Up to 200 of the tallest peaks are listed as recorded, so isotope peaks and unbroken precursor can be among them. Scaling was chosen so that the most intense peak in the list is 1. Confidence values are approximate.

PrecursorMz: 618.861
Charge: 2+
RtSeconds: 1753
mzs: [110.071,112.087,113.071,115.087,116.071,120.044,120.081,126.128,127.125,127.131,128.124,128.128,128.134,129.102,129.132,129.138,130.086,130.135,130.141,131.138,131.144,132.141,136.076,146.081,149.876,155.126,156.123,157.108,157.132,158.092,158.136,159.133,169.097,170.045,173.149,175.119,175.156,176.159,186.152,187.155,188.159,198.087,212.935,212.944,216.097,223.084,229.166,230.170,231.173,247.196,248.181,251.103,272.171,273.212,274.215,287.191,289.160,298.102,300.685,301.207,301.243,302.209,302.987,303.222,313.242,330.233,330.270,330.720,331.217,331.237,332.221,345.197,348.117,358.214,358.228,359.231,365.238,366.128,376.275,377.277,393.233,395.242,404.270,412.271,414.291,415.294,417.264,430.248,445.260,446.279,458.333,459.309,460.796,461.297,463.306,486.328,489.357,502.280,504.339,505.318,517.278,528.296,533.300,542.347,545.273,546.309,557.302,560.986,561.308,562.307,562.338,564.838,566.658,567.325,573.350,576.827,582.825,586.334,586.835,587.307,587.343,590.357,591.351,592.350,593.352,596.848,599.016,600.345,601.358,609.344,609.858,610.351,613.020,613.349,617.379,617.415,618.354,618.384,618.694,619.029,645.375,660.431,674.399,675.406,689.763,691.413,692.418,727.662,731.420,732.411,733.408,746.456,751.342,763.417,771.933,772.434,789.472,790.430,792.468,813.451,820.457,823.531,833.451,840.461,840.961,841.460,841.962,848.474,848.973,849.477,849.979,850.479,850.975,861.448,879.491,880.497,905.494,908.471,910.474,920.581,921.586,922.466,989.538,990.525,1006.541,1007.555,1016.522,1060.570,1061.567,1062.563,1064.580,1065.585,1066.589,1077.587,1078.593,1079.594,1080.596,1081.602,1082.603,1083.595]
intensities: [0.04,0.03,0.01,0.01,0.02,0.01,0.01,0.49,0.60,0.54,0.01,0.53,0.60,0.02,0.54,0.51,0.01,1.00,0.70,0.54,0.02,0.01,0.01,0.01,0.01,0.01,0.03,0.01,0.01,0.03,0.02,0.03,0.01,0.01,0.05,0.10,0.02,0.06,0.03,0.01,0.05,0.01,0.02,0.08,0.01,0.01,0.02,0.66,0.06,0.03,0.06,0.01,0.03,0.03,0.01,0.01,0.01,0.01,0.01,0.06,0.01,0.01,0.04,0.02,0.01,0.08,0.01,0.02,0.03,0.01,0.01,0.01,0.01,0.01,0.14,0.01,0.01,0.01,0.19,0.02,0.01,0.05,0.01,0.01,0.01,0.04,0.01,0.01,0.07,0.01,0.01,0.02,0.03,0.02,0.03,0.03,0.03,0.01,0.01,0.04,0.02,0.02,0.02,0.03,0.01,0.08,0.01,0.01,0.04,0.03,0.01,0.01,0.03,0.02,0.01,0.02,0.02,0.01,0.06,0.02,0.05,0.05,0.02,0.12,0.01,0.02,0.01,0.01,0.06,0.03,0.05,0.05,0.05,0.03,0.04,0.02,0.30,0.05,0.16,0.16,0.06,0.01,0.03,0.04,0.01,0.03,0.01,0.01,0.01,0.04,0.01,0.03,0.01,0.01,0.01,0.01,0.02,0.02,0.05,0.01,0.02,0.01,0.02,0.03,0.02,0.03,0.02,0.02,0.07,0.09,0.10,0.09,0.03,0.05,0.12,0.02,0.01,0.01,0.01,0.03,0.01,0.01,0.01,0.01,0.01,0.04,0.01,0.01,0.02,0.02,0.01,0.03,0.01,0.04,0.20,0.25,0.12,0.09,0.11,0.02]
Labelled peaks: y1 +K(+229.16) = 376.275, y2 +E = 505.318, y3 +S = 592.350, y4 +V = 691.413, y5 +T = 792.468, y6 +S = 879.491, b1 +(+229.16)-Q = 358.228, b2 +S = 445.260, b3 +T = 546.309, b4 +V = 645.375, b5 +S = 732.411, b6 +E = 861.448, y4-NH3 = 674.399, b3-H2O = 528.296, a1 = 330.233, a2 = 417.264, a4 = 617.379, a6 = 833.451, prec-H2O(2+) = 609.858, prec-NH3(2+) = 610.351, whole tag = 230.170, reporter ion = 126.128, reporter ion = 127.125, reporter ion = 127.131, reporter ion = 128.124, reporter ion = 128.128, reporter ion = 128.134, reporter ion = 129.132, reporter ion = 129.138, reporter ion = 130.135, reporter ion = 130.141, reporter ion = 131.138, reporter ion = 131.144, reporter ion 13C = 132.141, whole tag 13C = 231.173, b1 13C = 359.231, y1 13C = 377.277, y3 13C = 593.352, y4 13C = 692.418, b5 13C = 733.408, y6 13C = 880.497
Candidate: (+229.16)-QSTVSEK(+229.16), probability 99%
Mods: a TMT 6/10/11-plex tag on the N-terminus and a TMT 6/10/11-plex tag on K7
Theoretical neutral mass: 1235.7127 Da
Matched intensity: 62%
Bonds covered: 6 of 6
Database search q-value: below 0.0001
Taxon: Equus caballus
Neutral mass: 1235.707 Da
Order taken from the database: none

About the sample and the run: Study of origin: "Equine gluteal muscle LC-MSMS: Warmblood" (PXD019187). Sample from Equus caballus. Recorded for this sample: strain: Warmblood; material: gluteus medius muscle; mixed groups: myofibrillar myopathy and control horses in one TMT10 set; extract: RIPA buffer protein extract, tryptic peptides. The protease here was trypsin. MS/MS acquired on Q Exactive HF.